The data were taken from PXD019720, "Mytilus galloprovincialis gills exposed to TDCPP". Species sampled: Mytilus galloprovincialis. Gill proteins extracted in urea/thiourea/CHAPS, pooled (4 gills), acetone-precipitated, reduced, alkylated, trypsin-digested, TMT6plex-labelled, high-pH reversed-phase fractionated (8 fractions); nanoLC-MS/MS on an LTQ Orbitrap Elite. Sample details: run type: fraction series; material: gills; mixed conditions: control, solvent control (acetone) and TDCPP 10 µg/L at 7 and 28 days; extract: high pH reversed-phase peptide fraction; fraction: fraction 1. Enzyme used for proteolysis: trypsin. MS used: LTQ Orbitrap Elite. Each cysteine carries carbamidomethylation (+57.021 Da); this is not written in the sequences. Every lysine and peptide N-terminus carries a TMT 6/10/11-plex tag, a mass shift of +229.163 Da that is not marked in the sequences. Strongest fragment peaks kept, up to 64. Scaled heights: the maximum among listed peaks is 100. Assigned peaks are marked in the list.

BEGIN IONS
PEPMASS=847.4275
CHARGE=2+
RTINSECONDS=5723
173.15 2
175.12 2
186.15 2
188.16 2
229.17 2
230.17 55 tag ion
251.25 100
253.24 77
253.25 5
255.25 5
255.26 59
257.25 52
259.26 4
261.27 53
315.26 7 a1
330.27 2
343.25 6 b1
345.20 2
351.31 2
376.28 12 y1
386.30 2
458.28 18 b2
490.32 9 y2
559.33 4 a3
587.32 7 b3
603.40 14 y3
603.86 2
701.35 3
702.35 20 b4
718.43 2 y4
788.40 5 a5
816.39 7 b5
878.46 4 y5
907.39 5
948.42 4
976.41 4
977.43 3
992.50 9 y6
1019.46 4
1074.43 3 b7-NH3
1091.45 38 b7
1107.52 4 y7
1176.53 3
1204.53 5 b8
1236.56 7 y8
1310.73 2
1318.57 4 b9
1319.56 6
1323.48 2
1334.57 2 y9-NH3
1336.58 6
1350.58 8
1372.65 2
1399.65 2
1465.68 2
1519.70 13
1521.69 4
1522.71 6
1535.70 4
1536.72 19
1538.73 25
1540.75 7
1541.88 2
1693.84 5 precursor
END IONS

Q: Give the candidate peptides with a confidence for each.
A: LDEDNCDLNK (secure)

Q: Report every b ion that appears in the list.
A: b1, b2, b3, b4, b5, b7, b8 and b9.